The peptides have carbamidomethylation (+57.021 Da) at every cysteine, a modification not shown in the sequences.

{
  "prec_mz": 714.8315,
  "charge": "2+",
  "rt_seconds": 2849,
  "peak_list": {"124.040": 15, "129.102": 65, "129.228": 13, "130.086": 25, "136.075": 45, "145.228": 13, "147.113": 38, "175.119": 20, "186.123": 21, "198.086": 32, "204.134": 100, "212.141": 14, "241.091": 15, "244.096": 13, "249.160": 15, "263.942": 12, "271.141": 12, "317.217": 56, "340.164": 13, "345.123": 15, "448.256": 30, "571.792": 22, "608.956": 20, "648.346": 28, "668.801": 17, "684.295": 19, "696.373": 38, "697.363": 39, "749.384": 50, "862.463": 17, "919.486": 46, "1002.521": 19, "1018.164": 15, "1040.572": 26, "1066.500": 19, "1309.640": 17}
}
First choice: ASGM(ox)M(ox)GLTAEMLGK
Confidence in the match: high, 99%
Competing matches: none
Modifications: oxidation on M4 and oxidation on M5
Monoisotopic mass: 1427.6459 Da
Precursor mass error: +1.8 ppm
Intensity explained: 56%
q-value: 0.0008
Observed mass: 1427.648 Da
Ion assignments:
| m/z | ion |
|---|---|
| 204.134 | y2 |
| 129.102 | y1-H2O |
| 317.217 | y3 |
| 749.384 | y7 |
| 919.486 | y9 |
| 147.113 | y1 |
| 198.086 | b3-H2O |
| 448.256 | y4 |
| 648.346 | y6 |
| 130.086 | y1-NH3 |
| 186.123 | y2-H2O |
| 1002.521 | y10-CH4SO |
| 862.463 | y8 |
| 345.123 | b4-H2O |

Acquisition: The protease here was trypsin. Tandem mass spectra were obtained on Q Exactive by means of HCD fragmentation.